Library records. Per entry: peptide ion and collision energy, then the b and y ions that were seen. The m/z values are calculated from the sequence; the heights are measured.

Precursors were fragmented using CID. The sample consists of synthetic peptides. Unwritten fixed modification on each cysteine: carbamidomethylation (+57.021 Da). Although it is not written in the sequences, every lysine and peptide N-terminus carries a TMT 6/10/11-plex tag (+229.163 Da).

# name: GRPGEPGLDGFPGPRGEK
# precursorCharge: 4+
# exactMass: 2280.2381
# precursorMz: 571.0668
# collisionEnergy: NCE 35
1) 222.150|23 b2(2+)
2) 299.187|70 b4(2+)
3) 363.708|604 b5(2+)
4) 376.276|93 y1
5) 408.250|46 y5(2+)
6) 412.235|23 b6(2+)
7) 436.761|116 y6(2+)
8) 440.746|70 b7(2+)
9) 443.293|46 b2
10) 485.288|302 y7(2+)
11) 486.935|46 y12(3+)
12) 497.288|70 b8(2+)
13) 505.318|70 y2
14) 519.286|279 y13(3+)
15) 540.346|23 b3
16) 554.801|929 b9(2+)
17) 558.822|93 y8(2+)
18) 562.340|209 y3
19) 583.312|232 b10(2+)
20) 587.333|999 y9(2+)
21) 592.983|23 b16(3+)
22) 613.658|70 y16(3+)
23) 635.997|163 b17(3+)
24) 644.846|186 y10(2+)
25) 656.846|325 b11(2+)
26) 701.388|139 y11(2+)
27) 705.372|46 b12(2+)
28) 718.441|46 y4
29) 726.410|46 b5
30) 729.899|186 y12(2+)
31) 733.883|163 b13(2+)
32) 778.425|534 y13(2+)
33) 919.984|70 y16(2+)
//

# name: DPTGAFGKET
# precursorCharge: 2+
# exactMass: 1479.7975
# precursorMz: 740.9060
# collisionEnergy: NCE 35
1) 345.197|699 b1
2) 442.250|10 b2
3) 543.298|40 b3
4) 568.811|40 y9(2+)
5) 600.319|60 b4
6) 606.366|40 y3
7) 616.856|170 b8(2+)
8) 663.387|200 y4
9) 671.356|120 b5
10) 681.377|649 b9(2+)
11) 810.456|190 y5
12) 818.425|90 b6
13) 875.446|30 b7
14) 881.493|70 y6
15) 938.514|140 y7
16) 1039.562|40 y8
17) 1136.615|999 y9
//

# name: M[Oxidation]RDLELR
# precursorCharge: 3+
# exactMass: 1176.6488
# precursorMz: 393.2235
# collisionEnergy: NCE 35
1) 288.203|999 y2
2) 445.734|999 b5(2+)
3) 502.276|500 b6(2+)
4) 530.330|500 y4
//

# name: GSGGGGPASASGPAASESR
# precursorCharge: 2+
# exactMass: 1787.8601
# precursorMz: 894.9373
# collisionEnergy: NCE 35
1) 262.151|180 y2
2) 287.192|260 b1
3) 431.245|200 b3
4) 466.725|220 y10(2+)
5) 478.226|460 y4
6) 488.267|340 b4
7) 545.288|100 b5
8) 549.263|200 y5
9) 602.310|480 b6
10) 620.300|80 y6
11) 651.308|140 y15(2+)
12) 679.818|699 y16(2+)
13) 699.362|799 b7
14) 708.329|160 y17(2+)
15) 717.353|839 y7
16) 751.845|260 y18(2+)
17) 770.399|320 b8
18) 774.374|999 y8
19) 857.431|519 b9
20) 861.406|539 y9
21) 928.469|500 b10
22) 932.443|799 y10
23) 1015.501|480 b11
24) 1019.475|579 y11
25) 1072.522|360 b12
26) 1090.512|120 y12
27) 1187.565|559 y13
28) 1244.587|200 y14
29) 1301.608|420 y15
30) 1311.649|320 b15
31) 1358.630|200 y16
32) 1502.683|80 y18
33) 1527.724|799 b17
34) 1614.756|280 b18
//